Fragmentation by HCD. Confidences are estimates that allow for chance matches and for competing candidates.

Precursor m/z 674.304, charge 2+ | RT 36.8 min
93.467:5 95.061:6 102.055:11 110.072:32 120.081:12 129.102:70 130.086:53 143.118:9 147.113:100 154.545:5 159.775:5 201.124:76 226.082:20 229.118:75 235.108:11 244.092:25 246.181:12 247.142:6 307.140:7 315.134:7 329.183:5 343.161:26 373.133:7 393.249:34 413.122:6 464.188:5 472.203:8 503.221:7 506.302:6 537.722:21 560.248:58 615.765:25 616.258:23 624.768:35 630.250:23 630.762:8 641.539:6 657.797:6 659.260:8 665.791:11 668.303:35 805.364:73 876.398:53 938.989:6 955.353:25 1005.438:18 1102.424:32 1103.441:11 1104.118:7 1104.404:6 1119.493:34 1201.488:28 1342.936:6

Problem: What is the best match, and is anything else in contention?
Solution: {"VENQ(deam)AHC(cam)DFVK": "99%"}

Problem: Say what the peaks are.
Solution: y1 (147.11), a2 (201.12), b2 (229.12), y6 (805.36), y1-H2O (129.10), y9^2 (560.25), y1-NH3 (130.09), y7 (876.40), y10^2 (624.77), y5 (668.30), y9 (1119.49), y3 (393.25), imm H (110.07), b9 (1102.42), b10 (1201.49), b3 (343.16), y10-H2O^2 (615.77), internal-EN (244.09), b8 (955.35), y10-NH3^2 (616.26), internal-EN-H2O (226.08), y8 (1005.44), y2 (246.18), imm F (120.08), prec-NH3^2 (665.79), imm E (102.06), b4 (472.20), y8^2 (503.22), internal-ENQ(deam) (373.13), internal-HC(cam)D (413.12), internal-FV (247.14)

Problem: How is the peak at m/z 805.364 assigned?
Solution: The peak at m/z 805.364 comes from y6, that is, the last 6 residues (HCDFVK), charge 1+.

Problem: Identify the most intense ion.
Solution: The annotation at m/z 147.113 is y1, which stands for the last residue (K), charge 1+.

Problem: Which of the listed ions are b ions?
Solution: b2, b3, b4, b8, b9 and b10.

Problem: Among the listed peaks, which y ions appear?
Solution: y1, y2, y3, y5, y6, y7, y8, y9 and y10.